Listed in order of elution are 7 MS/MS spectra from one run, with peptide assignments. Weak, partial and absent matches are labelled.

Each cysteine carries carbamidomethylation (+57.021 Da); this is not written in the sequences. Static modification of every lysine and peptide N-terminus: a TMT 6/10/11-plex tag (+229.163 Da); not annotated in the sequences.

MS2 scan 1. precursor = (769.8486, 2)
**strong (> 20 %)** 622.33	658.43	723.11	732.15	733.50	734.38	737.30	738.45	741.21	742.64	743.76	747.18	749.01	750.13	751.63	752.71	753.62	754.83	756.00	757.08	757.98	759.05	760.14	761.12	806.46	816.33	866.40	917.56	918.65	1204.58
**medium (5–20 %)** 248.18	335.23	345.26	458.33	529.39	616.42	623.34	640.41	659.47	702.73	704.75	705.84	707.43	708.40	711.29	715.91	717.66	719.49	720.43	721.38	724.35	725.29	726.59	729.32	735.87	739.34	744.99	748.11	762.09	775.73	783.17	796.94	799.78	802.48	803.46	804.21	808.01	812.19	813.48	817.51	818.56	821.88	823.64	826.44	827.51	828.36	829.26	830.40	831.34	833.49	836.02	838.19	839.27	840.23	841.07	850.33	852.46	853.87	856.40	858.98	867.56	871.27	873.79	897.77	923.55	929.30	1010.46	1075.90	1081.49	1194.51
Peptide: DLASGEN(+0.98)GTECR
Reliability: 99%
Backbone bonds with an ion: 8 of 11
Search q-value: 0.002
Taxon: Mus musculus
Peak annotations:
* 622.33 = y(5)
* 917.56 = b(7)
* 761.12 = precursor-H2O^2
* 737.30 = y(6)
* 918.65 = b(7) 13C
* 1204.58 = b(10)
* 866.40 = y(7)
* 738.45 = y(6) 13C
* 1081.49 = y(10)
* 345.26 = b(1)
* 802.48 = b(6)
* 867.56 = y(7) 13C
* 623.34 = y(5) 13C
* 1194.51 = y(11)
* 1010.46 = y(9)
* 458.33 = b(2)
* 529.39 = b(3)
* 616.42 = b(4)
* 335.23 = y(2)
* 803.46 = b(6) 13C
* 923.55 = y(8)

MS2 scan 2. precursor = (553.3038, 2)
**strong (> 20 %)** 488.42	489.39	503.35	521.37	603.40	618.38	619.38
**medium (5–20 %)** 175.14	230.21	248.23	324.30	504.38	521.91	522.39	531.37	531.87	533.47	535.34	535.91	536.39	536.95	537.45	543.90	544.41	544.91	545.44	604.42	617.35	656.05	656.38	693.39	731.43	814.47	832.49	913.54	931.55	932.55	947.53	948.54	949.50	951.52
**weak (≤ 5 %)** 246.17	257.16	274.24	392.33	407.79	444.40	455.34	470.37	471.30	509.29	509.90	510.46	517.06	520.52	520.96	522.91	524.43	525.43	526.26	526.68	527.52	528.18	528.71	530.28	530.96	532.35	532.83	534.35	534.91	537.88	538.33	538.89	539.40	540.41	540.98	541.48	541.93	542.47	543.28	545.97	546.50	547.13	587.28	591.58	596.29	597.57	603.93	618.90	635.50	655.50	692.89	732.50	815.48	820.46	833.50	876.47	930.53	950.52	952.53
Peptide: GTDN(+0.98)ITVR
Reliability: 98%
Backbone bonds with an ion: 5 of 7
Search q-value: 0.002
Taxon: Mus musculus
Peak annotations:
* 488.42 = y(4)
* 618.38 = b(4)
* 503.35 = b(3)
* 603.40 = y(5)
* 489.39 = y(4) 13C
* 544.41 = precursor-H2O^2
* 931.55 = b(7)
* 832.49 = b(6)
* 504.38 = b(3) 13C
* 731.43 = b(5)
* 814.47 = b(6)-H2O
* 175.14 = y(1)
* 913.54 = b(7)-H2O
* 932.55 = b(7) 13C
* 833.50 = b(6) 13C
* 274.24 = y(2)
* 732.50 = b(5) 13C
* 470.37 = y(4)-H2O

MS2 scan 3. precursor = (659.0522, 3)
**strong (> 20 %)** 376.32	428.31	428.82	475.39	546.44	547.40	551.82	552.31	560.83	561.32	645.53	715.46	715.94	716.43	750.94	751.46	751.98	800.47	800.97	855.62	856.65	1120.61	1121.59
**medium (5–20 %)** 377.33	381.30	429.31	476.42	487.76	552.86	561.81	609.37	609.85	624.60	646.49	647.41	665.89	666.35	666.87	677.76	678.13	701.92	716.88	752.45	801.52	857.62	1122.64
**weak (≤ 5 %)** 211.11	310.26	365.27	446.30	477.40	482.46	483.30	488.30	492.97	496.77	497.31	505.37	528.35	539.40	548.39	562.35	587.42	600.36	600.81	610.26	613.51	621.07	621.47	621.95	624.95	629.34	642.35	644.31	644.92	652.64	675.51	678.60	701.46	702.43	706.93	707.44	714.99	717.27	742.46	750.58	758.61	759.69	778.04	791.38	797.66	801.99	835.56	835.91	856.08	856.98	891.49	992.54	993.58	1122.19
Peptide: FHVN(+0.98)YTQPLVAVK
Reliability: 95%
Backbone bonds with an ion: 9 of 12
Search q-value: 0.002
Taxon: Mus musculus
Peak annotations:
* 546.44 = y(3)
* 715.46 = b(10)^2
* 750.94 = b(11)^2
* 560.83 = b(7)^2
* 475.39 = y(2)
* 428.31 = y(6)^2
* 855.62 = y(6)
* 376.32 = y(1)
* 1120.61 = b(7)
* 645.53 = y(4)
* 551.82 = b(7)-H2O^2
* 547.40 = y(3) 13C
* 1121.59 = b(7) 13C
* 476.42 = y(2) 13C
* 646.49 = y(4) 13C
* 665.89 = b(9)^2
* 609.37 = b(8)^2
* 613.51 = b(3)
* 758.61 = y(5)
* 992.54 = b(6)
* 891.49 = b(5)
* 496.77 = b(6)^2
* 759.69 = y(5) 13C

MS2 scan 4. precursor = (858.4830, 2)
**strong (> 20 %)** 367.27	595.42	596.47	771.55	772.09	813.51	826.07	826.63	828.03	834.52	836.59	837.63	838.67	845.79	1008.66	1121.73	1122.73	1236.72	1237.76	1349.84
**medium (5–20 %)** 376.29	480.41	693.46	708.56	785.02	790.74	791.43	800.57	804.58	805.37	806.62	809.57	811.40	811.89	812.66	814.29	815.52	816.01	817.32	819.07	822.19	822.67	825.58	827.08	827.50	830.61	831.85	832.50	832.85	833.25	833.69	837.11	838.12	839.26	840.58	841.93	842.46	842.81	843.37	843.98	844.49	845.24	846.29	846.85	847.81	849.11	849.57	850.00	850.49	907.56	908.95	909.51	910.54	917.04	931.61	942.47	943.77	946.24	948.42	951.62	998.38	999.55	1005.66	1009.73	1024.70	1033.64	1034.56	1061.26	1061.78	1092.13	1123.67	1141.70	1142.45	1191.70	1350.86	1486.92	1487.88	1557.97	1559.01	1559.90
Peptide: HIN(+0.98)LTTLSVAGGFR
Reliability: 99%
Backbone bonds with an ion: 7 of 13
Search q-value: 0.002
Taxon: Mus musculus
Peak annotations:
* 1121.73 = y(11)
* 595.42 = b(3)
* 1122.73 = y(11) 13C
* 1236.72 = y(12)
* 1349.84 = y(13)
* 1237.76 = y(12) 13C
* 1008.66 = y(10)
* 596.47 = b(3) 13C
* 367.27 = b(1)
* 849.57 = precursor-H2O^2
* 1350.86 = y(13) 13C
* 809.57 = b(5)
* 708.56 = b(4)
* 806.62 = y(8)
* 907.56 = y(9)
* 693.46 = y(7)
* 480.41 = b(2)
* 1005.66 = b(7)-H2O
* 1009.73 = y(10) 13C

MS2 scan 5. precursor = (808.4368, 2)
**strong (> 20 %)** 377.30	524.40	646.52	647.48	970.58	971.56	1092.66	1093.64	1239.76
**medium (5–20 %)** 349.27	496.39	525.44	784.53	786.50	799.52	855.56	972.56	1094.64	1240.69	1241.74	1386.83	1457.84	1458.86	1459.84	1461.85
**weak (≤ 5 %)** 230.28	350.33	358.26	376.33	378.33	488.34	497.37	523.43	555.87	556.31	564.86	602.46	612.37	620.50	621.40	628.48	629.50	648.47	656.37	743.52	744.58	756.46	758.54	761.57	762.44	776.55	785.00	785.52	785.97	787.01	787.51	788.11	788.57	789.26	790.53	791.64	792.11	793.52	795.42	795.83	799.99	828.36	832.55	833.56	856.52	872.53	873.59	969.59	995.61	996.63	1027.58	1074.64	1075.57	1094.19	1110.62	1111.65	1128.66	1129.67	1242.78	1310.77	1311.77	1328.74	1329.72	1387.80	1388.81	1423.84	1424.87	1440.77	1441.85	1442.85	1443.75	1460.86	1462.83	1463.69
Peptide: FFPYAN(+0.98)GTLSIR
Reliability: 99%
Backbone bonds with an ion: 10 of 11
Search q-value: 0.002
Peak annotations:
* 646.52 = y(6)
* 970.58 = b(6)
* 1092.66 = y(10)
* 524.40 = b(2)
* 1093.64 = y(10) 13C
* 971.56 = b(6) 13C
* 1239.76 = y(11)
* 377.30 = b(1)
* 647.48 = y(6) 13C
* 1240.69 = y(11) 13C
* 496.39 = a(2)
* 349.27 = a(1)
* 525.44 = b(2) 13C
* 784.53 = b(4)
* 799.52 = precursor-H2O^2
* 855.56 = b(5)
* 1241.74 = b(9)
* 761.57 = y(7)
* 1128.66 = b(8)
* 995.61 = y(9)
* 832.55 = y(8)
* 1423.84 = b(11)-H2O
* 1328.74 = b(10)
* 1310.77 = b(10)-H2O
* 1441.85 = b(11)
* 378.33 = b(1) 13C
* 856.52 = b(5) 13C
* 628.48 = y(6)-H2O
* 1242.78 = b(9) 13C
* 756.46 = a(4)
* 833.56 = y(8) 13C
* 996.63 = y(9) 13C
* 1129.67 = b(8) 13C
* 358.26 = y(3)-NH3
* 762.44 = y(7) 13C
* 1329.72 = b(10) 13C
* 1442.85 = b(11) 13C

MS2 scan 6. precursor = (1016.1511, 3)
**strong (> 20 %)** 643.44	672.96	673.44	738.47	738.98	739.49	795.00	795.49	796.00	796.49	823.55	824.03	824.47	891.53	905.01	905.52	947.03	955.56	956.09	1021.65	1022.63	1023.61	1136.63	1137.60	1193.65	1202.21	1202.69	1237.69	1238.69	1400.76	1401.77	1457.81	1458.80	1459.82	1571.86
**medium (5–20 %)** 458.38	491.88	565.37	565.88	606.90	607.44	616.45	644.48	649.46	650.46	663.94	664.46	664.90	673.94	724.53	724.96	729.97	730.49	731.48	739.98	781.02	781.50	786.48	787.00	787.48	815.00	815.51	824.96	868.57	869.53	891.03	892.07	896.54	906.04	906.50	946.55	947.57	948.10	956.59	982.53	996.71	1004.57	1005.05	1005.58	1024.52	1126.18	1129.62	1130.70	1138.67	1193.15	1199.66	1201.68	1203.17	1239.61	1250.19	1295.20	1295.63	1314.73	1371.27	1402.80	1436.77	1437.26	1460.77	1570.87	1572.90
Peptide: LDWSHNFTNMLGYTDPQ(+0.98)FTELMR
Reliability: 40%
Lower-ranked matches: LDWSHNFTN(+0.98)MLGYTDPQFTELMR (20%); LDWSHNFTNMLGYTDPQFTELMR selected as M+1 (10%); LDWSHN(+0.98)FTNMLGYTDPQFTELMR (5%)
Peak annotations (top candidate):
* 1457.81 = b(10)-H2O
* 1022.63 = y(8)
* 738.47 = b(10)^2
* 795.00 = b(11)^2
* 823.55 = b(12)^2
* 672.96 = b(9)^2
* 905.01 = b(13)^2
* 1238.69 = y(10)
* 1137.60 = y(9)
* 1023.61 = y(8) 13C
* 1202.21 = y(20)^2
* 955.56 = b(14)^2
* 796.49 = y(6)
* 1571.86 = y(13)
* 946.55 = b(14)-H2O^2
* 1570.87 = b(11)-H2O
* 458.38 = b(2)
* 868.57 = b(5)
* 1239.61 = y(10) 13C
* 729.97 = y(12)^2
* 491.88 = b(6)^2
* 1199.66 = b(18)^2
* 1436.77 = b(22)^2
* 982.53 = b(6)
* 649.46 = y(5)
* 1138.67 = y(9) 13C
* 1371.27 = b(21)^2
* 565.37 = b(7)^2
* 1129.62 = b(7)
* 869.53 = b(5) 13C
* 1295.20 = y(21)^2
* 1572.90 = y(13) 13C
* 731.48 = b(4)
* 1314.73 = b(20)^2
* 1126.18 = b(17)^2
* 616.45 = a(3)
* 1250.19 = b(19)^2

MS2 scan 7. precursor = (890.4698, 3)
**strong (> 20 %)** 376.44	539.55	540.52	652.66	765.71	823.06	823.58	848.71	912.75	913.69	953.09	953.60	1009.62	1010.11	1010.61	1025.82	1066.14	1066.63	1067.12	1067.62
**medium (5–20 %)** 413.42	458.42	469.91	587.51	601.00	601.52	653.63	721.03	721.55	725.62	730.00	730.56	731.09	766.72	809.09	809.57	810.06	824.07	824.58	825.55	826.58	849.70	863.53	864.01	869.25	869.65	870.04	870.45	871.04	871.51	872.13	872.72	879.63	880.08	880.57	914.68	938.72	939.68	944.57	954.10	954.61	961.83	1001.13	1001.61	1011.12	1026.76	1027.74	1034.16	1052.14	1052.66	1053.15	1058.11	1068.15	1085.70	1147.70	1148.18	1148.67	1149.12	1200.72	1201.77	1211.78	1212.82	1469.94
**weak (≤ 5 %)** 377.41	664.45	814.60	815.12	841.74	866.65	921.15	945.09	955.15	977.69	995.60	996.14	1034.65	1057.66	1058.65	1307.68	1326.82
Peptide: IN(+0.98)ETHIFN(+0.98)GSNWIM(+15.99)LIYK
Reliability: 95%
Backbone bonds with an ion: 13 of 17
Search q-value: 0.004
Taxon: Mus musculus
Peak annotations:
* 539.55 = y(2)
* 1066.14 = b(16)^2
* 1009.62 = b(15)^2
* 823.06 = b(12)^2
* 652.66 = y(3)
* 912.75 = y(5)
* 953.09 = b(14)^2
* 765.71 = y(4)
* 1025.82 = y(6)
* 540.52 = y(2) 13C
* 913.69 = y(5) 13C
* 376.44 = y(1)
* 1026.76 = y(6) 13C
* 730.00 = b(11)^2
* 938.72 = b(6)
* 601.00 = b(8)^2
* 1147.70 = b(17)^2
* 879.63 = b(13)^2
* 1200.72 = b(8)
* 653.63 = y(3) 13C
* 766.72 = y(4) 13C
* 825.55 = b(5)
* 1211.78 = y(7)
* 1201.77 = b(8) 13C
* 413.42 = b(5)^2
* 1212.82 = y(7) 13C
* 587.51 = b(3)
* 939.68 = b(6) 13C
* 1085.70 = b(7)
* 1469.94 = y(10)
* 458.42 = b(2)
* 469.91 = b(6)^2
* 826.58 = b(5) 13C
* 1326.82 = b(10)-H2O
* 866.65 = y(12)^2
* 377.41 = y(1) 13C

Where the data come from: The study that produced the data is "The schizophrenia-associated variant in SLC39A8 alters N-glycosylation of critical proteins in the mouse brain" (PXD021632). In terms of species, the sample is from Mus musculus. The sample: material: cerebral cortex; time: adult; extract: N-glycopeptides (HILIC and multi-lectin enrichment, PNGase F deglycosylated); fraction: 14. Proteolysis: trypsin. Data were collected with CID fragmentation on Orbitrap Fusion Lumos. Fragment tolerance: 0.5 m/z.